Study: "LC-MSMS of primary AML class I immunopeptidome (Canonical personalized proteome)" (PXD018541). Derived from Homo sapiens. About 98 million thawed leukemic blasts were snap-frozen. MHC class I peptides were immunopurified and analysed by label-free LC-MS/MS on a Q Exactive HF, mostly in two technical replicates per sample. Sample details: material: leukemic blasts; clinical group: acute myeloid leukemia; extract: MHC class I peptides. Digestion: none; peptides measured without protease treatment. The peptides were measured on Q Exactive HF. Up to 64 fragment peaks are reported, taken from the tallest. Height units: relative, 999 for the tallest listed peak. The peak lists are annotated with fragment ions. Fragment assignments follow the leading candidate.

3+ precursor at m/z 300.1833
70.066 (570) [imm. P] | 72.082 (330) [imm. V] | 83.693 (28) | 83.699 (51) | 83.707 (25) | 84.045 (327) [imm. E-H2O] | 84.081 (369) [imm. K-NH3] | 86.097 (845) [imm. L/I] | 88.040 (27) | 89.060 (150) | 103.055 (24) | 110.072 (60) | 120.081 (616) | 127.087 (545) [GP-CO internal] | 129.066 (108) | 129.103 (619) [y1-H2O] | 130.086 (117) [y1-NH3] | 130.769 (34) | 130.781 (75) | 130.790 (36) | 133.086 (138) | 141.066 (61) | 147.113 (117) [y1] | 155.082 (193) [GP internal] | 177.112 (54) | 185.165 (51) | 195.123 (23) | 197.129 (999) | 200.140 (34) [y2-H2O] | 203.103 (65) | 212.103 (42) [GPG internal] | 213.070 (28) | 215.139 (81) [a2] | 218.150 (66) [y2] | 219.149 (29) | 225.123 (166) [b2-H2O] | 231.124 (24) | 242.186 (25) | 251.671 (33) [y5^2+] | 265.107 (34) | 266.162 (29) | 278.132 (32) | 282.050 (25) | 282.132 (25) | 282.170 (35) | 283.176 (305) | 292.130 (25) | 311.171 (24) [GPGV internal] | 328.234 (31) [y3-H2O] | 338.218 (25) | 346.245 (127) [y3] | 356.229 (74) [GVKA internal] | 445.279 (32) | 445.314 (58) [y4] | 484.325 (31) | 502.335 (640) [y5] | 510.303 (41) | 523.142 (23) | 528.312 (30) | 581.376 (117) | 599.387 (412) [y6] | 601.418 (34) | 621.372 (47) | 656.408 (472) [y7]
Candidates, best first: {"ELGPGVKAK": 0.99}
Modified residues: none | Chemical formula: C40H71N11O12 | Theoretical neutral mass: 897.5284 Da | Error: -0.3 ppm | Matched intensity: 63% | Bond coverage: 7 of 8 | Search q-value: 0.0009 | From protein: Formin-like protein 1 (FMNL1, O95466) | Observed mass: 897.528 Da | Order not fixed by the main ion series: E1-L2